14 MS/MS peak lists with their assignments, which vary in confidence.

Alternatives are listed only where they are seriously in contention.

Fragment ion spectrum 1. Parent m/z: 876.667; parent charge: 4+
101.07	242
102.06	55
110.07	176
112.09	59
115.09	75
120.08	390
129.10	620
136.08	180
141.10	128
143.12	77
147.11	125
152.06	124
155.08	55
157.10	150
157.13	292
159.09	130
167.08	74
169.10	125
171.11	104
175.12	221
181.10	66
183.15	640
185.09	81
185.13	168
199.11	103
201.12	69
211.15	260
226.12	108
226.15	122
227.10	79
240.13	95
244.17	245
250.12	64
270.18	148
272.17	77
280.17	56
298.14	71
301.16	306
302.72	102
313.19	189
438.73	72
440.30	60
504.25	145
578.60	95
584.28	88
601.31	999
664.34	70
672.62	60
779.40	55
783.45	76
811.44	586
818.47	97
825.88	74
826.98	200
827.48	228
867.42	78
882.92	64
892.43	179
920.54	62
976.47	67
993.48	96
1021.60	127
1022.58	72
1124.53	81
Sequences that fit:
* AIQFGFDES(ph)PAITHST(ph)PHAAGSVPIPIPGSNAR with an M+1 precursor - long shot, 30%
* AIQFGFDES(ph)PAITHSTPHAAGS(ph)VPIPIPGSNAR with an M+1 precursor - long shot, 15%
* AIQFGFDES(ph)PAITHS(ph)TPHAAGSVPIPIPGSNAR with an M+1 precursor - long shot, 15%
* AIQFGFDES(ph)PAIT(ph)HSTPHAAGSVPIPIPGSNAR with an M+1 precursor - long shot, 5%
Measured neutral mass: 3502.639 Da (M+1 peak)
Labelled peaks (first sequence): y6 601.31; y8 811.44; imm F 120.08; y6++ 301.16; a2 157.13; imm Q 101.07; y1 175.12; b3 313.19; imm H 110.07; b2 185.13; y5 504.25; y6-NH3 584.28; b6 664.34; imm R-NH3 112.09; imm E 102.06

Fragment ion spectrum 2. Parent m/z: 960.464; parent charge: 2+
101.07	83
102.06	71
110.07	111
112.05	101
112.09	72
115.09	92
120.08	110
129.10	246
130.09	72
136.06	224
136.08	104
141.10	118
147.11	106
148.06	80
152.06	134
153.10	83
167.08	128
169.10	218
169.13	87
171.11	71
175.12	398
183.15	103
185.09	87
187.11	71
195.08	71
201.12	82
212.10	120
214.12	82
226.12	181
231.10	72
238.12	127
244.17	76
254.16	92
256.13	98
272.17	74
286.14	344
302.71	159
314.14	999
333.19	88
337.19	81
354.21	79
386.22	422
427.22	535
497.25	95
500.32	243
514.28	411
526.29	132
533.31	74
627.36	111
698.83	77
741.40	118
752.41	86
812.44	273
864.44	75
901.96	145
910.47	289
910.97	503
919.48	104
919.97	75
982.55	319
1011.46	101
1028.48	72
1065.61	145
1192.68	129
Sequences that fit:
* ATTESAS(ph)PIGIANLPNQR - toss-up, 55%
* ATTES(ph)ASPIGIANLPNQR - long shot, 25%
Measured neutral mass: 1918.913 Da
Labelled peaks (first sequence): y4 514.28; y1 175.12; y9 982.55; y7 812.44; y11 1192.68; y6 741.40; y5 627.36; b3-H2O 256.13; y4-NH3 497.25; imm Q 101.07; imm R-NH3 112.09; imm E 102.06

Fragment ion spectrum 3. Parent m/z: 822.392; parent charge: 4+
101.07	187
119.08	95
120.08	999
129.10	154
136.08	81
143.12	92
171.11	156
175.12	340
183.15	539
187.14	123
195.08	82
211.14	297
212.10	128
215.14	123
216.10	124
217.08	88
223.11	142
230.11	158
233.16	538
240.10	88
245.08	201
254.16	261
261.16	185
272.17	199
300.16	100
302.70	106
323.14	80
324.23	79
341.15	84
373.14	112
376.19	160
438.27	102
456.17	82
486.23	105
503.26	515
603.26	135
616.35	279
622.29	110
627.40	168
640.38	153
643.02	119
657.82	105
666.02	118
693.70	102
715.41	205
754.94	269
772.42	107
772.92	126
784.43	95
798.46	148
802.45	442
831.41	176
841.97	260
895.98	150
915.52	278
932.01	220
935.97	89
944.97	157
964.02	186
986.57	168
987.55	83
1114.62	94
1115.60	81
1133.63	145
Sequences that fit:
* FLDEQTQPILNPETEKTSRPS(ph)S(ph)PVKQR with an M+1 precursor - long shot, 10%
* FLDEQTQPILNPET(ph)EKTSRPSS(ph)PVKQR with an M+1 precursor - long shot, 5%
* FLDEQTQPILNPETEKTS(ph)RPSS(ph)PVKQR with an M+1 precursor - long shot, 5%
Measured neutral mass: 3285.539 Da (M+1 peak)
Labelled peaks (first sequence): imm F 120.08; a2 233.16; y1 175.12; imm Q 101.07; b2 261.16; y5 627.40; b3 376.19; y16-H3PO4++ 944.97; int. DEQ 373.14; int. PILN 438.27; int. NPE 341.15; int. NPE-H2O 323.14; int. PIL 324.23

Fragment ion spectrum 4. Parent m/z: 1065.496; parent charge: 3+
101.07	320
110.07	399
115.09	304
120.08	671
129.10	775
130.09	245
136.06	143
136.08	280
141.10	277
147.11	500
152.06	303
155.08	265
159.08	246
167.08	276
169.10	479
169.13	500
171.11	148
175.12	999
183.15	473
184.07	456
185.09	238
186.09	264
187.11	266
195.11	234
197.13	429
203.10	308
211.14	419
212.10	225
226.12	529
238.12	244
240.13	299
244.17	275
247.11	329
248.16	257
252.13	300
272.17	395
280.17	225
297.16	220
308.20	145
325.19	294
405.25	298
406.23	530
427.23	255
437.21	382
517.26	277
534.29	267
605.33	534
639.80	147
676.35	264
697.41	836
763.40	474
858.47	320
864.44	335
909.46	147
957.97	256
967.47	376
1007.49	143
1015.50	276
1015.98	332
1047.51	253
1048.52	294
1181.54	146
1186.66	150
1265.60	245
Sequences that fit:
* GGGSPVQGGQGQGGGPPPLLMAN(deam)S(ph)FTSAAQGTTK with an M+1 precursor - toss-up, 45%
* GGGSPVQGGQGQGGGPPPLLMANS(ph)FTSAAQGTTK with an M+2 precursor - toss-up, 45%
Measured neutral mass: 3193.466 Da (M+1 peak)
Labelled peaks (first sequence): y1-H2O 129.10; imm F 120.08; y6 605.33; y4 406.23; y1 147.11; y8 763.40; b6-H2O 437.21; y9 864.44; imm Q 101.07; int. GPP 252.13; int. PPPL 405.25; int. PVQ 325.19; y5-NH3 517.26; y5 534.29; y7 676.35; y2 248.16; y19-H3PO4++ 957.97; y1-NH3 130.09; int. GGP 212.10; y18-H3PO4++ 909.46; b15 1181.54; int. PPL 308.20

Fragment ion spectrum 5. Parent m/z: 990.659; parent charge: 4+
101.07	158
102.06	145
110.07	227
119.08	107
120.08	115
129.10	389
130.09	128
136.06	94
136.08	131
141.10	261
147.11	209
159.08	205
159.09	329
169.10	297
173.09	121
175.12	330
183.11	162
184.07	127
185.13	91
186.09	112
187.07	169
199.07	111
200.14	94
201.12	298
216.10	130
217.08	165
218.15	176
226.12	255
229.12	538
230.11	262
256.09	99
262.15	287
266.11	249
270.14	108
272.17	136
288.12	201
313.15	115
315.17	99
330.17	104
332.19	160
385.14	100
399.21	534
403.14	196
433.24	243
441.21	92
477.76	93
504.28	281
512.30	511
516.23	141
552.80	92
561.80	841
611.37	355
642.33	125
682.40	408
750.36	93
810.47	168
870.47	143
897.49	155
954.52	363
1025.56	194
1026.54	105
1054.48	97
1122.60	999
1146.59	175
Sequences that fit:
* IDTGEWGS(ph)SDNKADDSEEEENASEHGTEQNIATNAK with an M+1 precursor - long shot, 30%
* IDTGEWGSS(ph)DNKADDSEEEENASEHGTEQNIATNAK with an M+1 precursor - long shot, 25%
* IDTGEWGSSDNKADDS(ph)EEEENASEHGTEQNIATNAK with an M+1 precursor - long shot, 25%
Measured neutral mass: 3958.607 Da (M+1 peak)
Labelled peaks (first sequence): b2 229.12; y1-H2O 129.10; imm W 159.09; a2 201.12; y5 504.28; y4 433.24; imm H 110.07; y1 147.11; int. TGE 288.12; int. DTGE 403.14; y2 218.15; y11 1146.59; y3 332.19; imm Q 101.07; imm E 102.06; b5 516.23; y1-NH3 130.09; y12++ 642.33; b3 330.17; y3-NH3 315.17; y2-H2O 200.14; y14++ 750.36

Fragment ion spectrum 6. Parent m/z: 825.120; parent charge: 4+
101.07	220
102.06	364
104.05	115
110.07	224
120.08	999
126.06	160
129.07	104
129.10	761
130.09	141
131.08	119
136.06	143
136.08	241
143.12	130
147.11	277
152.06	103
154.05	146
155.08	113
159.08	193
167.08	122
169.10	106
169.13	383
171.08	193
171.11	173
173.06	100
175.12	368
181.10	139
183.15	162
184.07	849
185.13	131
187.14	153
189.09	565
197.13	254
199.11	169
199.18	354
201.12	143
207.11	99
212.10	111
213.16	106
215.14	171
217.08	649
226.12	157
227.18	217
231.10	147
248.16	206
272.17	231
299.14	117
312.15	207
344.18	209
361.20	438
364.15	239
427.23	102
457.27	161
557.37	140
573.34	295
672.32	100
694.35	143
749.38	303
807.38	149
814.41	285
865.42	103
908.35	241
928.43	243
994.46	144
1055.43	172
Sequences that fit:
* SEFMKELEGDEAGTGTPVDTSSVTSS(ph)PSNKK with an M+2 precursor - long shot, 30%
* SEFMKELEGDEAGTGTPVDTSSVT(ph)SSPSNKK with an M+2 precursor - long shot, 10%
* SEFMKELEGDEAGTGTPVDTSSVTS(ph)SPSNKK with an M+2 precursor - long shot, 10%
* SEFMKELEGDEAGTGTPVDT(ph)SSVTSSPSNKK with an M+2 precursor - long shot, 10%
Measured neutral mass: 3296.451 Da (M+2 peak)
Labelled peaks (first sequence): imm F 120.08; y1-H2O 129.10; b2 217.08; a2 189.09; imm E 102.06; y5 573.34; y1 147.11; y8 928.43; b3 364.15; int. PVD 312.15; y15++ 807.38; b8 994.46; y1-NH3 130.09; int. PSN 299.14; imm M 104.05; b7 865.42; int. PSNK 427.23

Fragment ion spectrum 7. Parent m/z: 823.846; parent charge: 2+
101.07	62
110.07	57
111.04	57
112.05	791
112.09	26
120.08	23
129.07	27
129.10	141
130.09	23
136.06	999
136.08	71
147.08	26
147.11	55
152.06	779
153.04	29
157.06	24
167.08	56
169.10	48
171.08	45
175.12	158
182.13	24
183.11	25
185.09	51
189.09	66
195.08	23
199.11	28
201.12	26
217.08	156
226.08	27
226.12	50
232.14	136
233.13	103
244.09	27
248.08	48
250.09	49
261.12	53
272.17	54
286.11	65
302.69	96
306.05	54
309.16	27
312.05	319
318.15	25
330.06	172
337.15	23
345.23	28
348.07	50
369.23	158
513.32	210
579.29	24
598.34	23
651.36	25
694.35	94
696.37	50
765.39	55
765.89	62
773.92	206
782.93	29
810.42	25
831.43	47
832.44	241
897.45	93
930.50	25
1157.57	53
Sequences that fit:
* TDSSPYSNNS(ph)PALGR with an M+1 precursor - likely, 70%
Measured neutral mass: 1645.677 Da (M+1 peak)
Labelled peaks: y5 513.32; y1 175.12; b2 217.08; y2 232.14; y9-H3PO4 897.45; imm Y 136.08; a2 189.09; b3-H2O 286.11; y11-H3PO4 1157.57; y7-H3PO4 696.37; y3 345.23; imm R-NH3 112.09; y8-H3PO4 810.42; y11-H3PO4++ 579.29

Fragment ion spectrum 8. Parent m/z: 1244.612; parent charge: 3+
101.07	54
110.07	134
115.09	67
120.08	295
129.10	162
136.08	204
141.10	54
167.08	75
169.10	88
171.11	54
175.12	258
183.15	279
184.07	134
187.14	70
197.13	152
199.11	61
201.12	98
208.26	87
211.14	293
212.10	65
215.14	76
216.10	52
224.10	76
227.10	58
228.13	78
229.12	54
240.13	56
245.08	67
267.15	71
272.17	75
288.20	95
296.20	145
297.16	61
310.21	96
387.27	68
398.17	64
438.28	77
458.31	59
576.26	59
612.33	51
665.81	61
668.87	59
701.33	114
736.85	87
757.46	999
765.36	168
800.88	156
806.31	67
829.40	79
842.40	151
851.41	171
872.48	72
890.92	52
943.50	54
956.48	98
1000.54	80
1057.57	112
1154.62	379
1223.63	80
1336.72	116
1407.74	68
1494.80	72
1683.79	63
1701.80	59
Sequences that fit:
* FFSGHDDGRTPIAAGATPIVQSALS(ph)PGGADPTTAVLR with an M+1 precursor - near certain, 98%
Calculated monoisotopic mass: 3729.8152 Da
Intensity explained: 72%
Measured neutral mass: 3730.814 Da (M+1 peak)
Labelled peaks: y7 757.46; y12 1154.62; imm F 120.08; int. PI 211.14; int. PI-CO 183.15; y1 175.12; b17++ 851.41; b15++ 765.36; b16++ 800.88; b17-H2O++ 842.40; imm H 110.07; y14-H3PO4 1336.72; b13++ 701.33; y11 1057.57; b19++ 956.48; int. PIV 310.21; y2 288.20; b14++ 736.85; y10 1000.54; y13-H3PO4 1223.63; int. VQ 228.13; y16-H3PO4 1494.80; y8 872.48; a2 267.15; y3 387.27; b7 806.31; int. PGG 212.10; int. PGGAD 398.17; b17-H2O 1683.79; b12++ 665.81; int. TP 199.11; y4 458.31; y14-H3PO4++ 668.87; b17 1701.80; b5 576.26; imm Q 101.07; int. AV 171.11; b18-H2O++ 890.92; int. QS 216.10; y13-H3PO4++ 612.33

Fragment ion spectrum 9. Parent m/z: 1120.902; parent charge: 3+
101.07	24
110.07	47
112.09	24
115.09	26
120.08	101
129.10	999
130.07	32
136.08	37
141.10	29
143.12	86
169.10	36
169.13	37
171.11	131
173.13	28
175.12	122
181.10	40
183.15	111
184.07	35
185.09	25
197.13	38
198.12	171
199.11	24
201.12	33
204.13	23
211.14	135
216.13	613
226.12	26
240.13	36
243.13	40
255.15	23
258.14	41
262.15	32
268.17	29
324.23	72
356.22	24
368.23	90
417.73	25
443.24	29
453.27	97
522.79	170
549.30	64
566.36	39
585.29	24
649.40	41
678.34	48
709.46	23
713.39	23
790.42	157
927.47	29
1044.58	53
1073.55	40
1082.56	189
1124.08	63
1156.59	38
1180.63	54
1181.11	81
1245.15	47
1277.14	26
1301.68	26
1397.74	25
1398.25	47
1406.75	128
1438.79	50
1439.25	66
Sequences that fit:
* GLSKPLLELM(ox)PTLGTDAFTFS(ph)PIRESTVSR with an M+1 precursor - likely, 80%
* GLSKPLLELM(ox)PTLGTDAFT(ph)FSPIRESTVSR with an M+1 precursor - long shot, 10%
Measured neutral mass: 3359.684 Da (M+1 peak)
Labelled peaks (first sequence): y20-H3PO4++ 1082.56; y9++ 522.79; y14-H3PO4++ 790.42; b2 171.11; y1 175.12; imm F 120.08; int. PLLE 453.27; b4-H2O 368.23; a2 143.12; int. PLL 324.23; y5 549.30; y9 1044.58; y6 678.34; b3 258.14; b3-H2O 240.13; y2 262.15; y23-H3PO4++ 1277.14; y7++ 417.73; int. PTLGTD 585.29; int. LLE 356.22; imm R-NH3 112.09; b7 709.46; int. PLLELM(ox) 713.39

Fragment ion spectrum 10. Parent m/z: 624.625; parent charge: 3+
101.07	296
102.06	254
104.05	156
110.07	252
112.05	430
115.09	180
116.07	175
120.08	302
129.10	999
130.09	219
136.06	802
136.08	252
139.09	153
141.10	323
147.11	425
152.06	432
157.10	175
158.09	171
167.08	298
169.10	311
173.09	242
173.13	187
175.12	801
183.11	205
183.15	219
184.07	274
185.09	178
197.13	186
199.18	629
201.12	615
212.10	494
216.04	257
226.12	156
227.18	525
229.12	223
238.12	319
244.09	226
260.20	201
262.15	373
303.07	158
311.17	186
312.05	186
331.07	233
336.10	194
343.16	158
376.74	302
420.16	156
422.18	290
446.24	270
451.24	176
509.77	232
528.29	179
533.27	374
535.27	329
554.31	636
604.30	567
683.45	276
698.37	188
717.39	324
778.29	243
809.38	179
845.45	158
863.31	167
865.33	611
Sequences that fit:
* ATLS(ph)PVS(ph)PIQIASPSSR with an M+1 precursor - very likely, 85%
Calculated monoisotopic mass: 1869.8639 Da
Intensity explained: 19%
Measured neutral mass: 1870.853 Da (M+1 peak)
Labelled peaks: y1 175.12; y6 604.30; y5 533.27; y2 262.15; y7 717.39; imm Q 101.07; y4 446.24; b2 173.09; y10++ 528.29; y1-NH3 158.09; y8 845.45

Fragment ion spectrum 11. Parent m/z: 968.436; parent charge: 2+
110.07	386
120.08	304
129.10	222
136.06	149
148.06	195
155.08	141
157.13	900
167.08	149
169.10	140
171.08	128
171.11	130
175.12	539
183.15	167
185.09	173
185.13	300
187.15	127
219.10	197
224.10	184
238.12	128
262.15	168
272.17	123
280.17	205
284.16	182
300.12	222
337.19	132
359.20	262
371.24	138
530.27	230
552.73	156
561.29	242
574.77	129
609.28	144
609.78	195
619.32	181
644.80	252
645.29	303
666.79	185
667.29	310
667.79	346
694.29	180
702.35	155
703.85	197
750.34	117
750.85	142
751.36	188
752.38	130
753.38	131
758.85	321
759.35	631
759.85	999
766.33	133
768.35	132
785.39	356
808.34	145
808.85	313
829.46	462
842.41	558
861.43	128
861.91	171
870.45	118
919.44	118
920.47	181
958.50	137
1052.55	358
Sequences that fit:
* ESTLGPMS(ph)PLGPSAGNPSR with an M+1 precursor - very likely, 90%
Calculated monoisotopic mass: 1933.8605 Da
Intensity explained: 26%
Measured neutral mass: 1934.857 Da (M+1 peak)
Labelled peaks: y9 842.41; y1 175.12; y11 1052.55; y8 785.39; y13-H2O++ 2nd isotope 667.79; y13-H2O++ isotope 667.29; y3 359.20; y12-H3PO4++ 561.29; y5 530.27; b3-H2O 300.12; y15-H3PO4++ 703.85; y13-H2O++ 666.79; y2 262.15

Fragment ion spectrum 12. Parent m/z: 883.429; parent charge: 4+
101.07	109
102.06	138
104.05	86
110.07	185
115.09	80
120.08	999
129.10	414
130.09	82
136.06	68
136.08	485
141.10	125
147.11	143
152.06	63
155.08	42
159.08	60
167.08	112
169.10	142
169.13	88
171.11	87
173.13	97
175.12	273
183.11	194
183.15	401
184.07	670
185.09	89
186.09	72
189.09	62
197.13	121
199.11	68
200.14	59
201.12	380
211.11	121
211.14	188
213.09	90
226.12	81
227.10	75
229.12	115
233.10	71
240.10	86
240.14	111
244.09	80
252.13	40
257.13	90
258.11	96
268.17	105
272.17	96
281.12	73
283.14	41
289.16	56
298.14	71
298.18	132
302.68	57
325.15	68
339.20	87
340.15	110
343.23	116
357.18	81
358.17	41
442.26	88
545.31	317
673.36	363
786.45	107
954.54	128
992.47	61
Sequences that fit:
* STSVNSTFSFAANLFPLSSTTGGGY(ph)APLGAPTATR with an M+2 precursor - long shot, 15%
* STSVNS(ph)TFSFAANLFPLSSTTGGGYAPLGAPTATR with an M+2 precursor - long shot, 10%
* STS(ph)VNSTFSFAANLFPLSSTTGGGYAPLGAPTATR with an M+2 precursor - long shot, 10%
* STSVNSTFS(ph)FAANLFPLSSTTGGGYAPLGAPTATR with an M+2 precursor - long shot, 10%
Measured neutral mass: 3529.687 Da (M+2 peak)
Labelled peaks (first sequence): imm F 120.08; imm Y 136.08; y7 673.36; y5 545.31; y1 175.12; int. PLS 298.18; y10 954.54; y8 786.45; int. PLG 268.17; b3-H2O 258.11; int. AAN 257.13; y9++ 442.26; int. APLG 339.20; int. GAP 226.12; b4-H2O 357.18; b2 189.09

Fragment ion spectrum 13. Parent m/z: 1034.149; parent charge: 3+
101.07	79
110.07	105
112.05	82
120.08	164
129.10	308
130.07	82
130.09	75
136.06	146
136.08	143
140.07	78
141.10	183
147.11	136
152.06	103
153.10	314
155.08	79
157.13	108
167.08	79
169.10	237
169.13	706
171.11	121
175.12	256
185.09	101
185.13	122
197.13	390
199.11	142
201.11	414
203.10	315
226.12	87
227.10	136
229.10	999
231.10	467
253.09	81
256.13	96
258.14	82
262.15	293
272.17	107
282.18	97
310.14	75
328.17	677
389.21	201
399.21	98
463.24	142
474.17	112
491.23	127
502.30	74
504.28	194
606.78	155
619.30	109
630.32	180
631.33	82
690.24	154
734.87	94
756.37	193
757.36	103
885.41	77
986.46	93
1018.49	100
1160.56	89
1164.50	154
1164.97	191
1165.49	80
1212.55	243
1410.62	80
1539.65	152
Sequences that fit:
* TEPVPASSS(ph)PARAPAPEVDAASWNEINQK with an M+1 precursor - toss-up, 55%
* TEPVPASS(ph)SPARAPAPEVDAASWNEINQK with an M+1 precursor - long shot, 15%
* TEPVPAS(ph)SSPARAPAPEVDAASWNEINQK with an M+1 precursor - long shot, 15%
Measured neutral mass: 3099.425 Da (M+1 peak)
Labelled peaks (first sequence): b2 231.10; a2 203.10; y1-H2O 129.10; y3 389.21; y1 147.11; y8 1018.49; y10 1160.56; y2-NH3 258.14; y5 631.33; b14-H2O 1410.62; imm Q 101.07; b3-H2O 310.14; y1-NH3 130.09; y4 502.30

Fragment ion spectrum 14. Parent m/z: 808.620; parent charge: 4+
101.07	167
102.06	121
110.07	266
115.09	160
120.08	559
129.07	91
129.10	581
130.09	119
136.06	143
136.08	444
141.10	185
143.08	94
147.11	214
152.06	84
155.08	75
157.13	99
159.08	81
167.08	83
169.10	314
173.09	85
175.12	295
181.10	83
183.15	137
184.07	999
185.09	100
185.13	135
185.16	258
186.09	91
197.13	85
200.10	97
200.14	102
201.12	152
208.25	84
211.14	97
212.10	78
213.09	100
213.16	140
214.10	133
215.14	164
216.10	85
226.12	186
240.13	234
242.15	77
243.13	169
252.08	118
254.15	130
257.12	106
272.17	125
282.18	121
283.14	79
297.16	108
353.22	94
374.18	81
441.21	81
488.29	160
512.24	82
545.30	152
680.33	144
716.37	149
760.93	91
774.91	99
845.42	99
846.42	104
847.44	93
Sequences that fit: no reliable match
Measured neutral mass: 3230.451 Da

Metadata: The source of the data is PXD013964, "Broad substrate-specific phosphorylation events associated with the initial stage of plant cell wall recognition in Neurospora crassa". The sample derives from Neurospora crassa. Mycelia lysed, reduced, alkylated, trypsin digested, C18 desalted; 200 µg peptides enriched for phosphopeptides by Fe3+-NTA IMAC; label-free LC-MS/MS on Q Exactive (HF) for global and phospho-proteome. The digestion used trypsin.